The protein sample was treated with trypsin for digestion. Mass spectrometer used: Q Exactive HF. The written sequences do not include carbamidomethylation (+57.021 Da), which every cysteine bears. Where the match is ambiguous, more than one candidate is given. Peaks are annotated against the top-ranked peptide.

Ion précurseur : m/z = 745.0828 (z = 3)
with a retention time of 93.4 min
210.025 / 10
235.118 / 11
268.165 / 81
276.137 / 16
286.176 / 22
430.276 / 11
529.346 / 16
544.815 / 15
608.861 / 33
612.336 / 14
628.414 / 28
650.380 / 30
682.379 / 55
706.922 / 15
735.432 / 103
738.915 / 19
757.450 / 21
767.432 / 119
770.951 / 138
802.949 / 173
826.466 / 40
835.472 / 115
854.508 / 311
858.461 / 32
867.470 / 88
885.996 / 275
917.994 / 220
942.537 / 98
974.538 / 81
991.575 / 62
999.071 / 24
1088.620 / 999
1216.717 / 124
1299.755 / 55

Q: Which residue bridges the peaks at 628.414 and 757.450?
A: Here the gap is 129.036, a match for glutamate (E) with its residue mass of 129.043.

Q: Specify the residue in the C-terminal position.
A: Arginine, R.

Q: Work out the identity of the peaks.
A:
430.276: y4
529.346: y5
628.414: y6
757.450: y7
854.508: y8
991.575: y9
1088.620: y10
544.815: y10++
1216.717: y11
608.861: y11++
682.379: y12++
738.915: y13++
767.432: y14++
802.949: y15++
867.470: y16++
917.994: y17++
974.538: y18++
286.176: b3
1299.755: y12-CH4SO
650.380: y12-CH4SO++
706.922: y13-CH4SO++
735.432: y14-CH4SO++
770.951: y15-CH4SO++
835.472: y16-CH4SO++
858.461: y16-H2O++
885.996: y17-CH4SO++
942.537: y18-CH4SO++
268.165: b3-H2O
235.118: int PH
276.137: int M[+15.9949]K

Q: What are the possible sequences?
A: ATLLTEAGLM[+15.9949]KPHPEVVAALR
Assignment confidence: 0.99

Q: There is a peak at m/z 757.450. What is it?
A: The signal at m/z 757.450 corresponds to y7, namely the last 7 residues (EVVAALR), charge 1+.

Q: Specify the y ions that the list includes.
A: y4, y5, y6, y7, y8, y9, y10, y11, y12, y13, y14, y15, y16, y17 and y18.